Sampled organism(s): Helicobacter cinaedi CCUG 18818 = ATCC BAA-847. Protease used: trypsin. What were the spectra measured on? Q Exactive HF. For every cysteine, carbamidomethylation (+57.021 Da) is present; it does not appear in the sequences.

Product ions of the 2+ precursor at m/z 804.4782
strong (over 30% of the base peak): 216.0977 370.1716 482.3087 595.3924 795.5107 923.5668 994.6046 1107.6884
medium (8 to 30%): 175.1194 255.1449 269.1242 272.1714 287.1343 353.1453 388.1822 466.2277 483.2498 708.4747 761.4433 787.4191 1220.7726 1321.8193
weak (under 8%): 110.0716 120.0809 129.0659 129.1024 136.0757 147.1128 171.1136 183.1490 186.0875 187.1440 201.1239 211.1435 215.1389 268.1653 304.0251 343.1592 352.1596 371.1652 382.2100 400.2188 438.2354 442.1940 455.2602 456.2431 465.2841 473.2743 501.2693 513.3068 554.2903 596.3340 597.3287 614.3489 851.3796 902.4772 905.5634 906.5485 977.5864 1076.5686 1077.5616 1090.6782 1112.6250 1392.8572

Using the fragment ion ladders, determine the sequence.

From precursor m/z 804.4782 and charge 2+, the neutral mass comes to 1606.942 Da.

With water plus a proton (19.018) as the starting point, the y ladder from the C-terminus reads:
y1 175.1194: +156.1016 = R
y2 272.1714: +97.0520 = P
y4 482.3087: +210.1373 = possibly L/I + P
y5 595.3924: +113.0837 = L/I
y6 708.4747: +113.0823 = L/I
y7 795.5107: +87.0360 = S
y8 923.5668: +128.0561 = Q
y9 994.6046: +71.0378 = A
y10 1107.6884: +113.0838 = L/I
y11 1220.7726: +113.0842 = L/I
y12 1321.8193: +101.0467 = T
y13 1392.8572: +71.0379 = A
What is left from the last y ion to MH+: 215.09 = possibly N + T, or Q + S

Reading from the N-terminal end, the b series starts at a proton (1.007):
b2 216.0977: +215.0904 = possibly N + T, or Q + S
b3 287.1343: +71.0366 = A
b4 388.1822: +101.0479 = T
b5 501.2693: +113.0871 = L/I
b6 614.3489: +113.0796 = L/I

Putting the steps together: (215.0904 Da)ATLLAQSLL(210.1373 Da)PR. This is not a full sequence. Mass does not tell L from I, so L stands for either.

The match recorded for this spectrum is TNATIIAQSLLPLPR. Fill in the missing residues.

215.0904 = TN (calculated 215.091)
210.1373 = PL (calculated 210.137)
Its calculated mass is 1606.941 Da, and the precursor gives 1606.942.

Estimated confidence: almost certain
Annotation:
175.1194	y1
272.1714	y2
482.3087	y4
595.3924	y5
708.4747	y6
795.5107	y7
923.5668	y8
994.6046	y9
1107.6884	y10
1220.7726	y11
1321.8193	y12
1392.8572	y13
216.0977	b2
287.1343	b3
388.1822	b4
501.2693	b5
614.3489	b6
255.1449	y2-17
465.2841	y4-17
905.5634	y8-18
906.5485	y8-17
977.5864	y9-17
269.1242	b3-18
370.1716	b4-18
596.3340	b6-18
597.3287	b6-17
473.2743	a5
183.1490	internal LP-28
186.0875	internal NA
187.1440	internal TI-28
201.1239	internal SL
211.1435	internal LP
215.1389	internal TI
400.2188	internal NATI